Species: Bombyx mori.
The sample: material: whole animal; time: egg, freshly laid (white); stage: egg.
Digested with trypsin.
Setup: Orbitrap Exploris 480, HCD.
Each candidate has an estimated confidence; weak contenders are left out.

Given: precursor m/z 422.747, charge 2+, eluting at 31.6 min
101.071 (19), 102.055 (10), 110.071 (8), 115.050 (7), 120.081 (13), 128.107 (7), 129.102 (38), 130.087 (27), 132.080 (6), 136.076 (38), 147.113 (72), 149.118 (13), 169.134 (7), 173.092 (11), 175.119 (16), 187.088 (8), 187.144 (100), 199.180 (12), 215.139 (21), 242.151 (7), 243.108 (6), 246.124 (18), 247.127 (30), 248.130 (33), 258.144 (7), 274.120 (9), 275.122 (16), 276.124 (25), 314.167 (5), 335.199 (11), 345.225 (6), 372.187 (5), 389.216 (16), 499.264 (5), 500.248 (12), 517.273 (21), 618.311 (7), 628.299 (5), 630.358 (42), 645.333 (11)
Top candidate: TLLQNQK (confident)
Modified residues: none
Theoretical neutral mass: 843.4814 Da
Share of listed intensity explained: 55%
What each peak is: 187.144 a2 | 147.113 y1 | 630.358 y5 | 129.102 y1-H2O | 130.087 y1-NH3 | 215.139 b2 | 517.273 y4 | 101.071 immonium Q | 389.216 y3 | 500.248 y4-NH3 | 242.151 int. LQ | 258.144 y2-NH3 | 243.108 int. QN | 372.187 y3-NH3 | 499.264 y4-H2O